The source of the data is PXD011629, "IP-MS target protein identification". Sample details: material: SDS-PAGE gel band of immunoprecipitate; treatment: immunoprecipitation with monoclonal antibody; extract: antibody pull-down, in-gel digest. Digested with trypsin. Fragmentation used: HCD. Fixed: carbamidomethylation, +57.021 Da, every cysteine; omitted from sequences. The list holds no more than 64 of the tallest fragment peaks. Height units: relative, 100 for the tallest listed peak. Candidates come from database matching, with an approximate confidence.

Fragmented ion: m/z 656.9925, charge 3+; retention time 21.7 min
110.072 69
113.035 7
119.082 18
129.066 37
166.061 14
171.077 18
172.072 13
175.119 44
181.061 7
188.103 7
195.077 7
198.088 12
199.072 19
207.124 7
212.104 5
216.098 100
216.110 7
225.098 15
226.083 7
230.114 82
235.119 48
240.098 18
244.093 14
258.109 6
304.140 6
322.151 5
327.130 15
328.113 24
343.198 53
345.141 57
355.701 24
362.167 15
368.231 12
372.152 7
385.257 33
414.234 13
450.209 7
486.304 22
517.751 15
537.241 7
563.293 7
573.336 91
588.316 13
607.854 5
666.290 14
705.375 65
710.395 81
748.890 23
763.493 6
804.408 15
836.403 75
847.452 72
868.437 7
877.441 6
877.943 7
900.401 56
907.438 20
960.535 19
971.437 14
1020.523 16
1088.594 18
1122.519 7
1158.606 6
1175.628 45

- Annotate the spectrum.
  y1 +R (175.119), y3 +PI (385.257), y4 +T (486.304), y5 +S (573.336), y6 +H (710.395), y6²⁺ (355.701), y7 +H (847.452), y8 +I (960.535), y9 +Q (1088.594), y10 +S (1175.628), y10²⁺ (588.316), y12²⁺ +PH (705.375), y13²⁺ +S (748.890), y15²⁺ +EQ (877.441), b2 +TN (216.098), b3 +E (345.141), b10 (1122.519), y3-NH3 (368.231), y10-NH3 (1158.606), y14-NH3²⁺ (804.408), y15-H2O²⁺ (868.437), b2-H2O (198.088), b2-NH3 (199.072), b3-H2O (327.130), b3-NH3 (328.113), a2 (188.103), PH-CO internal (207.124), HS internal (225.098), NE-H2O internal (226.083), EQ-CO internal (230.114), PH internal (235.119), EQ-H2O internal (240.098), NE internal (244.093), EQ internal (258.109), SPH-H2O internal (304.140), SPH internal (322.151), NEQ internal (372.152), QSPH internal (450.209), PHSQI internal (563.293), immonium H (110.072), y15²⁺ iso1 (877.943)

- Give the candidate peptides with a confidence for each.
  TNEQSPHSQIHHSTPIR
Confidence: very strong

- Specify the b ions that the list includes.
  b2, b3 and b10.